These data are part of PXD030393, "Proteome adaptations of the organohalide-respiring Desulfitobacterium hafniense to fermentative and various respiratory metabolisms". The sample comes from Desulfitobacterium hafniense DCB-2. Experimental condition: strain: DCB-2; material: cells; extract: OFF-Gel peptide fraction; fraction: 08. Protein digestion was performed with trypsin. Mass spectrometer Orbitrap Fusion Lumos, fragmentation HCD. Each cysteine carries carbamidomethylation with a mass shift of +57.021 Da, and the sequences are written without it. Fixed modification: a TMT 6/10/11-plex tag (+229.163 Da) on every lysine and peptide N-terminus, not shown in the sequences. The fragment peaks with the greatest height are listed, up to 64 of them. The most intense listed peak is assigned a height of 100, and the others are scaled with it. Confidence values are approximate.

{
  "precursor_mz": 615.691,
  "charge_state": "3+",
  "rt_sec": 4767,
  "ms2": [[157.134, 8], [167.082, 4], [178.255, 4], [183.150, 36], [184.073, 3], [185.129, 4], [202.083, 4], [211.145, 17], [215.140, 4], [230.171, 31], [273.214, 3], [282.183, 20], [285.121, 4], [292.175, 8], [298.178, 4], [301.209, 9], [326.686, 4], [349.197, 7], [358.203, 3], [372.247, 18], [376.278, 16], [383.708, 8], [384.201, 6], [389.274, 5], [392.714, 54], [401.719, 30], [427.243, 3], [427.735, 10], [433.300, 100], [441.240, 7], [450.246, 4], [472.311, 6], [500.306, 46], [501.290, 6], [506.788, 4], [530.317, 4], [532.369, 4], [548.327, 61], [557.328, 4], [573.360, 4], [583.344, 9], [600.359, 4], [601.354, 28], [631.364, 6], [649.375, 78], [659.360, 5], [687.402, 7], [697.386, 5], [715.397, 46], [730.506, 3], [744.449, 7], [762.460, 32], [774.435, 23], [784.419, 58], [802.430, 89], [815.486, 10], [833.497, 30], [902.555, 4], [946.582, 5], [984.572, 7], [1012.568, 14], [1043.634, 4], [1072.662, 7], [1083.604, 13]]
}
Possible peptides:
  AAQTNSPIALTDGK: firm, 99%
Mods: only the fixed ones | Formula: C74[13C]8H139N19[15N]2O26 | Monoisotopic mass: 1844.0409 Da | Organism: Desulfitobacterium hafniense | Observed mass: 1844.051 Da | Termini: one end was not made by the enzyme | Order taken from the database: none
Explained peaks:
m/z 376.278: y1
m/z 433.300: y2
m/z 548.327: y3
m/z 649.375: y4
m/z 762.460: y5
m/z 833.497: y6
m/z 946.582: y7
m/z 1043.634: y8
m/z 301.209: b1
m/z 372.247: b2
m/z 500.306: b3
m/z 601.354: b4
m/z 715.397: b5
m/z 802.430: b6
m/z 1012.568: b8
m/z 1083.604: b9
m/z 530.317: y3-18
m/z 631.364: y4-18
m/z 744.449: y5-18
m/z 815.486: y6-18
m/z 557.328: y9-17^2
m/z 583.344: b4-18
m/z 697.386: b5-18
m/z 784.419: b6-18
m/z 273.214: a1
m/z 472.311: a3
m/z 573.360: a4
m/z 687.402: a5
m/z 774.435: a6
m/z 984.572: a8
m/z 157.134: int IA-28
m/z 183.150: int PI-28
m/z 184.073: int NS-18
m/z 185.129: int IA
m/z 202.083: int NS
m/z 211.145: int PI
m/z 215.140: int LT
m/z 282.183: int PIA
m/z 298.178: int SPI
m/z 230.171: intact tag